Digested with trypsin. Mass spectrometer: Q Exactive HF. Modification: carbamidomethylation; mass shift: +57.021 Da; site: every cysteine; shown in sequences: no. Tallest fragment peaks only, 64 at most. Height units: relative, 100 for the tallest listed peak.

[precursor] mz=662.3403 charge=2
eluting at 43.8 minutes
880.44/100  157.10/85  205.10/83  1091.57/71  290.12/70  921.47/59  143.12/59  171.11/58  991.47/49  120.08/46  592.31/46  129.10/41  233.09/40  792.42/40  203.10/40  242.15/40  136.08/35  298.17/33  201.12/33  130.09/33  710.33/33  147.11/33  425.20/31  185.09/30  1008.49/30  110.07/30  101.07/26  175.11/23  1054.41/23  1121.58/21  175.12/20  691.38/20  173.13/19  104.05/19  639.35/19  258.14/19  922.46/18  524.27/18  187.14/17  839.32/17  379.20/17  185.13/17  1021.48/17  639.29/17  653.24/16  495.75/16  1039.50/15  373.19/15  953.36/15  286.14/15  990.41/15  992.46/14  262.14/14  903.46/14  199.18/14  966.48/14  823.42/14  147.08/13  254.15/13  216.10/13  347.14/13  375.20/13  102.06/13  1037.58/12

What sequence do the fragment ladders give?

Neutral precursor mass: 1322.666 Da, from m/z 662.3403 at charge 2+.

Stepping through the y ions from the C-terminus, beginning from water plus a proton (19.018):
y1 147.11: +128.09 = K
y2 262.14: +115.03 = D
y3 425.20: +163.06 = Y
y4 524.27: +99.07 = V
y5 639.29: +115.02 = D
y6 710.33: +71.04 = A
y7 823.42: +113.09 = L/I
y8 880.44: +57.02 = G
y9 1008.49: +128.05 = Q
y10 1121.58: +113.09 = L/I
Gap from the last y ion to MH+: 202.09 = a gap that could be A + M, or T + T

Putting the steps together: [202.09 Da]LQGLADVYDK. This is not a full sequence. Read L as L or I.

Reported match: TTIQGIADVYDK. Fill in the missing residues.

202.09 Da is TT, whose residues add up to 202.095.
Total: 1322.672 Da calculated, 1322.666 Da from the precursor.

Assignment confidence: 99%
Fragment assignments: 101.07 is imm. Q; 129.10 is y_1-H2O; 130.09 is y_1-NH3; 136.08 is imm. Y; 147.11 is y_1; 175.11 is a_2; 185.09 is b_2-H2O; 203.10 is b_2; 242.15 is internal-GIA; 262.14 is y_2; 286.14 is internal-ADV; 298.17 is b_3-H2O; 425.20 is y_3; 495.75 is y_9-H2O++; 524.27 is y_4; 639.29 is y_5; 710.33 is y_6; 823.42 is y_7; 880.44 is y_8; 991.47 is y_9-NH3; 1008.49 is y_9; 1121.58 is y_10